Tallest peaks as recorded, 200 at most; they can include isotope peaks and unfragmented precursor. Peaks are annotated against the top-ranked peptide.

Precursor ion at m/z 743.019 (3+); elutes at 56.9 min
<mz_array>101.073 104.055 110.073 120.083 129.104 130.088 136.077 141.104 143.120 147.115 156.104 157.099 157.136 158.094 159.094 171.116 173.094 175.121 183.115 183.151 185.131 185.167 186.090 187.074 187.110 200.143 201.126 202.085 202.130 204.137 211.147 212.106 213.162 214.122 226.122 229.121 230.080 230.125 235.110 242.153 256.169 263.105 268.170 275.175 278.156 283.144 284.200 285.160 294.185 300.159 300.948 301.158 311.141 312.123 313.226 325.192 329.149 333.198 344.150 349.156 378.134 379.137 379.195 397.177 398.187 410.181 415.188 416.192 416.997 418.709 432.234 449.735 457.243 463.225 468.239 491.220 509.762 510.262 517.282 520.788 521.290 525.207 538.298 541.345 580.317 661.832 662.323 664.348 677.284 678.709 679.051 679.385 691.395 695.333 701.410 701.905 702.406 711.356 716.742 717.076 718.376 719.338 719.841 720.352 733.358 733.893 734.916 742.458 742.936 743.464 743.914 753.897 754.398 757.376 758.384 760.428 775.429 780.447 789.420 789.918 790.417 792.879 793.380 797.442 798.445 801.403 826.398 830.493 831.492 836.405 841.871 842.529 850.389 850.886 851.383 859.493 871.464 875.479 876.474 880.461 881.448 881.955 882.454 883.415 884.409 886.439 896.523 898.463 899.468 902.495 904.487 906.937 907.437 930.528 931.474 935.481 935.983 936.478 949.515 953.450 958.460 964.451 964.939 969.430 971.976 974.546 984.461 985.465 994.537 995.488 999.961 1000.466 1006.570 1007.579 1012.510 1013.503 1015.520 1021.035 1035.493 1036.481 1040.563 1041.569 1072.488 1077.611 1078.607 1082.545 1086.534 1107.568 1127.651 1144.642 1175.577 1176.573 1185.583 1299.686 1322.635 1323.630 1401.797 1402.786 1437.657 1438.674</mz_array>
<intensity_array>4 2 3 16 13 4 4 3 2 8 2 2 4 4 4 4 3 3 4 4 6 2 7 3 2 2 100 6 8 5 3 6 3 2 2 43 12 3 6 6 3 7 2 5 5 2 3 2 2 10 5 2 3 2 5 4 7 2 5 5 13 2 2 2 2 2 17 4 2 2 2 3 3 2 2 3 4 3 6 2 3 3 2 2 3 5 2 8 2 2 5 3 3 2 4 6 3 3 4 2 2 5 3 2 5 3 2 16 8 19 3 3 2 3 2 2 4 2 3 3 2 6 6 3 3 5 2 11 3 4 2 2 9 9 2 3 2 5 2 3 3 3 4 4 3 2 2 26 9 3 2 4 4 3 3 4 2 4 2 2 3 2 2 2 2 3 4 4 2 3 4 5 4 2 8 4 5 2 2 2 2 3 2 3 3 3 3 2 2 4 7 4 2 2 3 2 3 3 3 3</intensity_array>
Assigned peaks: y1 = 147.115, y2 = 204.137, y3 = 275.175, y5 = 517.282, y6 = 664.348, y7 = 801.403, y8 = 898.463, y8^2+ = 449.735, y9 = 1012.510, y10 = 1175.577, y11 = 1322.635, y11^2+ = 661.832, y12 = 1437.657, y12^2+ = 719.338, y13^2+ = 792.879, y14^2+ = 850.389, y15^2+ = 906.937, y16^2+ = 964.451, y17^2+ = 999.961, b2 = 229.121, b3 = 300.159, b4 = 415.188, y1-H2O = 129.104, y1-NH3 = 130.088, y2-NH3 = 187.110, y8-NH3 = 881.448, y9-NH3 = 995.488, y14-NH3^2+ = 841.871, b4-H2O = 397.177, a2 = 201.126, int IA-CO = 157.136, int IA = 185.131, int AD = 187.074, int NP = 212.106, int DF-CO = 235.110, int DF = 263.105, int FY = 311.141, int DID = 344.150, int DFD = 378.134, int DIDF = 491.220, int DFDF = 525.207, int PHFNQA = 695.333, imm. Q = 101.073, imm. H = 110.073, imm. F = 120.083, imm. Y = 136.077, a2 13C = 202.130, b2 13C = 230.125, int DFD 13C = 379.137, b4 13C = 416.192, y12^2+ 13C = 719.841, y13^2+ 13C = 793.380, y14^2+ 13C = 850.886, y14^2+ 13C2 = 851.383, y8 13C = 899.468, y15^2+ 13C = 907.437, y17^2+ 13C = 1000.466, y10 13C = 1176.573, y11 13C = 1323.630
Sequence: DIADIDFDFYNPHFNQAGK
Certainty: near certain, 99%
Calculated mass: 2226.0018 Da | Matched intensity: 50% | Protein's organism: Leuconostoc gasicomitatum | Neutral mass: 2226.035 Da
Likely also present: LGLPYHVIM[Oxidation]LSTGDMGFSAAK/3 at m/z 742.05, with b2 = 171.116, b3 = 284.200, y6 = 580.317, y7 = 711.356, b7 = 780.447, y9 = 883.415, y10 = 984.461

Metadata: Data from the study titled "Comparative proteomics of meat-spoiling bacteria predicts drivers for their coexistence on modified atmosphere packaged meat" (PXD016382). Sample details: material: bacterial cells; medium: meat simulation medium; time: exponential growth phase. Digested with trypsin. The peptide ions were fragmented by HCD; the mass spectrometer was Q Exactive HF-X.